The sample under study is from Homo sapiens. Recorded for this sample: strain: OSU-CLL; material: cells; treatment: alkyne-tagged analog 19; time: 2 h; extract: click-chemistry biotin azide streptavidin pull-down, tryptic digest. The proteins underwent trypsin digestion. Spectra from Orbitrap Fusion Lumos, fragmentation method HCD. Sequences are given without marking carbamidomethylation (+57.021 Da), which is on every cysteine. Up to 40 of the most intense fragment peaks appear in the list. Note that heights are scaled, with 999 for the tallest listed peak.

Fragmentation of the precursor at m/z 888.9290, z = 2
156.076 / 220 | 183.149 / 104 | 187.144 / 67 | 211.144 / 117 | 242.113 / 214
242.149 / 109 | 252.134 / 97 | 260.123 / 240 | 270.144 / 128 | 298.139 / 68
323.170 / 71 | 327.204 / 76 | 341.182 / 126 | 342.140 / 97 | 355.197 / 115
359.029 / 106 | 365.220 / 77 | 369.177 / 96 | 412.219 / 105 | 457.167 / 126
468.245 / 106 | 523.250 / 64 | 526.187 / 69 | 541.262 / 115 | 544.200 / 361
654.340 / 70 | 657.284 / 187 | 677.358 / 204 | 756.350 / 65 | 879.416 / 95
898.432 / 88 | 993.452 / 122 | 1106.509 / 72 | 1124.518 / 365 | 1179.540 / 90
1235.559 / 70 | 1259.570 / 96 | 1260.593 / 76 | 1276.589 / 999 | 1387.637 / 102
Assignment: TGTLQPWNSDSTLNSR, 0.90
Calculated mass: 1775.8438 Da
Explained intensity: 43%
Neutral mass: 1775.843 Da
Stretches of unproven order: T1-T3, L4-Q5, S9-D10, S11-R16
Explained peaks: y6 = 677.358, y8 = 879.416, y9 = 993.452, y10 = 1179.540, y11 = 1276.589, b3 = 260.123, b8 = 898.432, y11-NH3 = 1259.570, y12-NH3 = 1387.637, b3-H2O = 242.113, b4-H2O = 355.197, internal-LQ = 242.149